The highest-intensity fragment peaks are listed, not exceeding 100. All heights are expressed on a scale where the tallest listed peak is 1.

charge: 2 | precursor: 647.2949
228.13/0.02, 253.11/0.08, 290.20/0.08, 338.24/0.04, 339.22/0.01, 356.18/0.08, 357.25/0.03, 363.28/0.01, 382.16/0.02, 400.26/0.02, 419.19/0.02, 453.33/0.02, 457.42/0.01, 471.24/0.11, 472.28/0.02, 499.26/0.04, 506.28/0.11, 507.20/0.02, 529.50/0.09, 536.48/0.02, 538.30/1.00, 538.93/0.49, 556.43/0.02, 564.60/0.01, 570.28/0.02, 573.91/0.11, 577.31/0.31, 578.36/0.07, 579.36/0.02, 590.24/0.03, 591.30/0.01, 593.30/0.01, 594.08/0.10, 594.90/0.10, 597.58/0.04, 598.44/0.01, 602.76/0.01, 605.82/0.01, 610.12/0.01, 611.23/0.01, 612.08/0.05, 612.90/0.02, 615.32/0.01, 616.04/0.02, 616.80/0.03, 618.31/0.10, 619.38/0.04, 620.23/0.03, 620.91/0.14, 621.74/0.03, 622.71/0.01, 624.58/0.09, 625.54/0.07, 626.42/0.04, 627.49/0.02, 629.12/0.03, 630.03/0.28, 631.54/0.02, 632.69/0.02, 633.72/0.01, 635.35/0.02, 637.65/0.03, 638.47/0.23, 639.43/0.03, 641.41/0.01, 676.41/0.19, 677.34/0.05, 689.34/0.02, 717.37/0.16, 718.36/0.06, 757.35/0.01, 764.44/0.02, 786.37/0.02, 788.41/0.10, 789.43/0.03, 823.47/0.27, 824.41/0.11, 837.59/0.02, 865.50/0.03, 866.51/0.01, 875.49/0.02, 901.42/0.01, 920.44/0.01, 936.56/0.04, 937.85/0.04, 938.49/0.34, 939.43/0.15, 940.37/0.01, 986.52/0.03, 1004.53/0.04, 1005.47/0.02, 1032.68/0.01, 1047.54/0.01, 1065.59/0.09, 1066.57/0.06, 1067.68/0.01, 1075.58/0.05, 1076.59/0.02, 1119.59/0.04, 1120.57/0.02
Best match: FAHDFVASEDR
Reliability: firm, 99%
Error: -2.6 ppm
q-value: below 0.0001
Measured neutral mass: 1292.575 Da
Order taken from the database: none
Fragment assignments: 290.20 y2 | 338.24 b3-H2O | 356.18 b3 | 357.25 b3 iso1 | 419.19 y3 | 471.24 b4 | 472.28 b4 iso1 | 506.28 y4 | 507.20 y4 iso1 | 529.50 y9-H2O(2+) | 538.30 y9(2+) | 573.91 y10(2+) | 577.31 y5 | 578.36 y5 iso1 | 618.31 b5 | 619.38 b5 iso1 | 638.47 prec-H2O(2+) | 676.41 y6 | 677.34 y6 iso1 | 689.34 a6 | 717.37 b6 | 718.36 b6 iso1 | 788.41 b7 | 789.43 b7 iso1 | 823.47 y7 | 824.41 y7 iso1 | 875.49 b8 | 938.49 y8 | 939.43 y8 iso1 | 986.52 b9-H2O | 1004.53 b9 | 1005.47 b9 iso1 | 1075.58 y9 | 1076.59 y9 iso1 | 1119.59 b10 | 1120.57 b10 iso1

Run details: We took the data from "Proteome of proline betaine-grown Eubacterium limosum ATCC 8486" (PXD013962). The sample comes from Eubacterium limosum. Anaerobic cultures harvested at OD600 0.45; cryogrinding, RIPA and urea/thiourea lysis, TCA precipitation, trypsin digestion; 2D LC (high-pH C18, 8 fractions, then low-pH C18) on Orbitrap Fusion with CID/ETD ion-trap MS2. The sample: strain: ATCC 8486; material: cells; medium: defined medium with 50 mM proline betaine; treatment: growth substrate proline betaine. Enzyme used for proteolysis: trypsin. MS used: Orbitrap Fusion. The fragment scans are low resolution (about ±0.5 m/z).